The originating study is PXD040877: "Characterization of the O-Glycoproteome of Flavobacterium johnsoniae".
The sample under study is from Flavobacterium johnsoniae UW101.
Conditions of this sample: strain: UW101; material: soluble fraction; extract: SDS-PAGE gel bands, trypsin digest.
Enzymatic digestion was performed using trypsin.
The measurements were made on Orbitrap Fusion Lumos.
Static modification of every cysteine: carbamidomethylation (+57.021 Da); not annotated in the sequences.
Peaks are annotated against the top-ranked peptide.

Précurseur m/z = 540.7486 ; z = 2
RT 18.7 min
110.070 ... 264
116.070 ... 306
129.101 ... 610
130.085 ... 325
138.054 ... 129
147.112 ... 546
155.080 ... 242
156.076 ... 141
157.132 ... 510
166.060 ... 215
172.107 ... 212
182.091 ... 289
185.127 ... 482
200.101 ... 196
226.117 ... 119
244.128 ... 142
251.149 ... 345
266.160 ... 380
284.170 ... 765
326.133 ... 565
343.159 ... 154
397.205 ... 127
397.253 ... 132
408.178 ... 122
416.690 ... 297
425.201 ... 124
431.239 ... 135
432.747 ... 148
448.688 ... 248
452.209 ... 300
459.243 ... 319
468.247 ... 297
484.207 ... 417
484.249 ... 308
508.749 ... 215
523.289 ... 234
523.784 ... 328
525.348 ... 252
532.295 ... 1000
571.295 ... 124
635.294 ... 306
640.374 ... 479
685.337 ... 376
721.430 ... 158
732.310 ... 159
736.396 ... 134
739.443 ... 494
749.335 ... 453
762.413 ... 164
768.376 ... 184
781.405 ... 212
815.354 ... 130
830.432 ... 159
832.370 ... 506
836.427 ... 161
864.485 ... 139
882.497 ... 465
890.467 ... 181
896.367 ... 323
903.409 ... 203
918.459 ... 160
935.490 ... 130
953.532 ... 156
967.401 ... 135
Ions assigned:
y1 +K	147.112
y2 +H	284.170
y3 +F	431.239
y5 +GM[Oxidation]	635.294
y6 +N	749.335
y7 +M[Oxidation]	896.367
y7^2	448.688
y8 +A	967.401
y8^2	484.207
b2 +LA	185.127
y1-H2O	129.101
y1-NH3	130.085
y2-H2O	266.160
y5-CH4SO	571.295
y6-CH4SO	685.337
y6-NH3	732.310
y7-CH4SO	832.370
y7-CH4SO^2	416.690
y8-CH4SO	903.409
y8-CH4SO^2	452.209
a2	157.132
precursor-CH4SO^2	508.749
H immonium	110.070
Hits:
  LAM[Oxidation]NGM[Oxidation]FHK (0.99)
PTMs: oxidation on M3 and oxidation on M6
Molecular formula: C46H73N13O13S2
Precursor mass error: -6.1 ppm
Cleavages seen: 7 of 8
Measured neutral mass: 1079.483 Da
Order not shown by the fragments: G5-M6